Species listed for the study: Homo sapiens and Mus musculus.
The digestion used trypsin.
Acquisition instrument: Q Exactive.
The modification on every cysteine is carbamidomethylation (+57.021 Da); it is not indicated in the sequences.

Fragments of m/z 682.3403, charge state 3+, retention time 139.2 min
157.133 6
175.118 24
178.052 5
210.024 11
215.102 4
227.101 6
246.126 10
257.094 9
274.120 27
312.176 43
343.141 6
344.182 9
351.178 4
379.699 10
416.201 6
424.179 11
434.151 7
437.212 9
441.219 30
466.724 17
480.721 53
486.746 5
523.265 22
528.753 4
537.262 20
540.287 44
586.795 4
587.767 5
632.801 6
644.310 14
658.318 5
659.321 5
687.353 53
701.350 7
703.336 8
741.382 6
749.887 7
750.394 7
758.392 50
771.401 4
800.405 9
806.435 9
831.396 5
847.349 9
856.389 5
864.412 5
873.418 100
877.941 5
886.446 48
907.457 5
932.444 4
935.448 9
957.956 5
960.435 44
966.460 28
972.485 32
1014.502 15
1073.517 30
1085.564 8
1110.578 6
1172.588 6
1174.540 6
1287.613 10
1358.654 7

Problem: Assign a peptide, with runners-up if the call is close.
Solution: LCCLRQELVDAFVEHR, probability 0.99

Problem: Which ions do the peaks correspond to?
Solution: y1 (175.118), y2 (312.176), y3 (441.219), y4 (540.287), y5 (687.353), y5^2 (344.182), y6 (758.392), y6^2 (379.699), y7 (873.418), y7^2 (437.212), y8 (972.485), y8^2 (486.746), y9 (1085.564), y12^2 (749.887), y13^2 (806.435), y14^2 (886.446), y15^2 (966.460), b2 (274.120), b3 (434.151), b5 (703.336), b6 (831.396), b6^2 (416.201), b7 (960.435), b7^2 (480.721), b8 (1073.517), b8^2 (537.262), b9 (1172.588), b9^2 (586.795), b10 (1287.613), b10^2 (644.310), b11 (1358.654), y4-NH3 (523.265), y7-NH3 (856.389), y15-NH3^2 (957.956), b8-NH3^2 (528.753), a2 (246.126), a7 (932.444), int(VD) (215.102), y12^2+i (750.394)

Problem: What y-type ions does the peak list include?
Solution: y1, y2, y3, y4, y5, y6, y7, y8, y9, y12, y13, y14 and y15.